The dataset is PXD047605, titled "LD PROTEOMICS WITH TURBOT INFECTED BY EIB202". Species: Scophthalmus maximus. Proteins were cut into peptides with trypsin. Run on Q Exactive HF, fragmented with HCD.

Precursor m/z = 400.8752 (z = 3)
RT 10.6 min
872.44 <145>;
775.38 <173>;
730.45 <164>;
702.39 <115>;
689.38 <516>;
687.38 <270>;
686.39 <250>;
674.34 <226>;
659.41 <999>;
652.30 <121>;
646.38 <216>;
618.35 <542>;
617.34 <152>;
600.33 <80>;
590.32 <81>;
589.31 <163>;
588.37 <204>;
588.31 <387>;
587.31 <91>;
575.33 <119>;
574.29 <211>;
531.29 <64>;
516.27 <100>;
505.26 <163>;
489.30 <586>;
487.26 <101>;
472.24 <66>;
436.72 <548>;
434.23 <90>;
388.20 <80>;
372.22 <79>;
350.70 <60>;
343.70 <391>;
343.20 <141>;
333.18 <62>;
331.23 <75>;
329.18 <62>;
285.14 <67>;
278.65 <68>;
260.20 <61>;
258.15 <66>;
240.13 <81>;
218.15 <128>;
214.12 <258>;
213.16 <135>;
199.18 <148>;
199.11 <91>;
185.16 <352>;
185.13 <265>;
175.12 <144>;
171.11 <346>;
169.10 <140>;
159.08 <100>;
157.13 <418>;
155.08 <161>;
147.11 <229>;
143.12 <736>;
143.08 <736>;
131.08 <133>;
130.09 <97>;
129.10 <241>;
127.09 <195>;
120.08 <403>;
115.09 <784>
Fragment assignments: 175.12 y1 +R | 516.27 y4 +HFG | 587.31 y5 +A | 674.34 y6 +S | 775.38 y7 +T | 388.20 y7++ | 872.44 y8 +P | 436.72 y8++ | 472.24 y9++ +A | 171.11 b2 +AV | 258.15 b3 +S | 329.18 b4 +A | 240.13 b3-H2O | 143.12 a2 | 120.08 F immonium
Best hit: AVSAPTSAHFGR
Confidence: high, 99%
Competing matches: n/a
PTMs: none
Elemental formula: C52H81N17O16
Calculated monoisotopic mass: 1199.6047 Da
Error: -0.8 ppm
Explained intensity: 23%
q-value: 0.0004
Measured neutral mass: 1199.604 Da
Residues the ladder does not order: A1-V2, H9-G11